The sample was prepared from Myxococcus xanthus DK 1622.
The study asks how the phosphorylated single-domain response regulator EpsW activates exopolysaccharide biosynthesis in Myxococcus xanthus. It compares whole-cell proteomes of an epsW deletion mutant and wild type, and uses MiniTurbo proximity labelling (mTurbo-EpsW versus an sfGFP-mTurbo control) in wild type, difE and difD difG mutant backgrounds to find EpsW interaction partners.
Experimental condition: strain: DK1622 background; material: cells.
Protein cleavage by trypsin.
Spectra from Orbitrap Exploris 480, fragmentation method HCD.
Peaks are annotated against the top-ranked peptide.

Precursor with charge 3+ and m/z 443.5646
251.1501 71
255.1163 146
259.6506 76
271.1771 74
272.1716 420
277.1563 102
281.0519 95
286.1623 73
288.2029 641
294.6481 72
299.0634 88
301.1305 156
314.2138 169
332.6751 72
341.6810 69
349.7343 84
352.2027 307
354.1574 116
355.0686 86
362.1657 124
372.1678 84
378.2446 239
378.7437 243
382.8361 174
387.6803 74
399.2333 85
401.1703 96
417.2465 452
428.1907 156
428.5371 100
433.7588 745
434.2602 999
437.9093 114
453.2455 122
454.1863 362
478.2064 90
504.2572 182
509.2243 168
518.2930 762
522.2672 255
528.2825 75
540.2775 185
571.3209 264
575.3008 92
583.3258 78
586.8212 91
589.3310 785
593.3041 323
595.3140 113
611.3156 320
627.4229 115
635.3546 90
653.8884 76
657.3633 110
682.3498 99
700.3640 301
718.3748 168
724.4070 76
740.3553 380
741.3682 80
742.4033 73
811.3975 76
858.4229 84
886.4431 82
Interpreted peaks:
mz,ion
288.2029,y2
417.2465,y3
518.2930,y4
259.6506,y4²⁺
589.3310,y5
718.3748,y6
352.2027,b3
453.2455,b4
540.2775,b5
611.3156,b6
740.3553,b7
811.3975,b8
271.1771,y2-NH3
399.2333,y3-H2O
571.3209,y5-H2O
286.1623,y5-H2O²⁺
700.3640,y6-H2O
522.2672,b5-H2O
593.3041,b6-H2O
251.1501,int(HL)
Possible sequences:
1) THLTSAEATELR - near certain, 99%
Mods: none; Chemical formula: C55H93N17O21; Theoretical neutral mass: 1327.6732 Da; Error: -0.9 ppm; Matched intensity: 45%; Bonds covered: 8 of 11; Neutral mass: 1327.672 Da